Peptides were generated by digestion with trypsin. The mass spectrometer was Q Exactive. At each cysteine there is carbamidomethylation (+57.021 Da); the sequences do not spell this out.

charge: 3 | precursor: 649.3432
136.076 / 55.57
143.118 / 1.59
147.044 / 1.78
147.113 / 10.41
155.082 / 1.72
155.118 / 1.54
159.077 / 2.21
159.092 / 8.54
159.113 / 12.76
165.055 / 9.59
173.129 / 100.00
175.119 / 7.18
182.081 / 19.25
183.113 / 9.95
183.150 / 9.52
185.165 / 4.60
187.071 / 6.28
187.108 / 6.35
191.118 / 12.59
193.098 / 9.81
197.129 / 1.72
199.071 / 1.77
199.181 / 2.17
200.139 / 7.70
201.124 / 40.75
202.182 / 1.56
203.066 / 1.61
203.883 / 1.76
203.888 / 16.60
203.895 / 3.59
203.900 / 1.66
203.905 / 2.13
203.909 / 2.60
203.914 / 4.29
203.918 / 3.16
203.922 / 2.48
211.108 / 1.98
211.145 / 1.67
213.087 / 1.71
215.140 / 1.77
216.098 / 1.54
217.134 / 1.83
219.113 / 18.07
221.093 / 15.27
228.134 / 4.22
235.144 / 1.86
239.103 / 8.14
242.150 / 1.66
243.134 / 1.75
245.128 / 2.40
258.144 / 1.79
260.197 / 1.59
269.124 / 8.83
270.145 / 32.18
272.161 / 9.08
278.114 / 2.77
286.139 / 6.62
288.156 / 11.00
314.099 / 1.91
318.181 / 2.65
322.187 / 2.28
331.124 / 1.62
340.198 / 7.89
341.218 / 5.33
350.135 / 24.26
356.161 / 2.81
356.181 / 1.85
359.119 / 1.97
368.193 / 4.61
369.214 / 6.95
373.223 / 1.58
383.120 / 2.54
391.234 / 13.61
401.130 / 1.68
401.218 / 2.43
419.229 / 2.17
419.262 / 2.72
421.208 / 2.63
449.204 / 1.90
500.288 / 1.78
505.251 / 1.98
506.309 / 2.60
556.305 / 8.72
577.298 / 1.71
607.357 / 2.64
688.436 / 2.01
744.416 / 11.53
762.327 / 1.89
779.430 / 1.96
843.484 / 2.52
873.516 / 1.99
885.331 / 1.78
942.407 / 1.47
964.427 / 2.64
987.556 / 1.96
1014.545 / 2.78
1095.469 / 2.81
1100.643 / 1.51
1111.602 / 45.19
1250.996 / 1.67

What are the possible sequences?
SLSVYGEVPGNVHTALFR
Reliability: secure

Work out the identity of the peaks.
175.119	y1
322.187	y2
506.309	y4
607.357	y5
744.416	y6
843.484	y7
1014.545	y9
1111.602	y10
556.305	y10++
201.124	b2
288.156	b3
183.113	b2-H2O
270.145	b3-H2O
369.214	b4-H2O
173.129	a2
155.082	internal PG
159.077	internal GE-CO
159.113	internal SV-CO
187.071	internal GE
187.108	internal SV
193.098	internal YG-CO
197.129	internal VP
221.093	internal YG
269.124	internal PGN
286.139	internal GEV
350.135	internal YGE
368.193	internal VPGN
449.204	internal VYGE
505.251	internal PGNVH
136.076	immonium Y

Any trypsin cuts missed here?
Zero missed sites.

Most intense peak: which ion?
m/z 173.129 represents a2, namely the first 2 residues (SL), charge 1+, minus CO.